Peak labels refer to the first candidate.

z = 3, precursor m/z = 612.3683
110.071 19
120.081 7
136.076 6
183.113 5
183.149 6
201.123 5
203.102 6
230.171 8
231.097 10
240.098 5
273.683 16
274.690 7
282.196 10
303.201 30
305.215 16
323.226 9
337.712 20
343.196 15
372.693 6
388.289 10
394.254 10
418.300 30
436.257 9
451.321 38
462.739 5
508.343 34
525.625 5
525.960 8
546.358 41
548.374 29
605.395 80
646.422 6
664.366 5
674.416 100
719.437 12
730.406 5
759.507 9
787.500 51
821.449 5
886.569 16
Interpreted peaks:
183.113,int. VT-18
201.123,int. VT
203.102,int. TE-28
231.097,int. TE
303.201,y3^2
305.215,tag ion
418.300,b1
451.321,y1
508.343,y2
546.358,b2
605.395,y3
646.422,a3
674.416,b3
719.437,y4
759.507,a4
787.500,b4
886.569,b5
Proposed peptides:
  [+304.2071]-LQQLVTENPGK[+304.2071] (almost certain)
Mods: a TMTpro tag on the N-terminus and a TMTpro tag on K11 | Theoretical neutral mass: 1834.0809 Da | From protein: Nucleotidyltransferase MB21D2 (MB21D2, Q8IYB1) | Organism: Homo sapiens | Order taken from the database: T6-E7

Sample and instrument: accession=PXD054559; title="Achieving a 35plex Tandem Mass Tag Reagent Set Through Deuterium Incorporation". Organism: Homo sapiens. Sample details: material: cells. Digestion: trypsin. For these spectra the fragmentation method was HCD.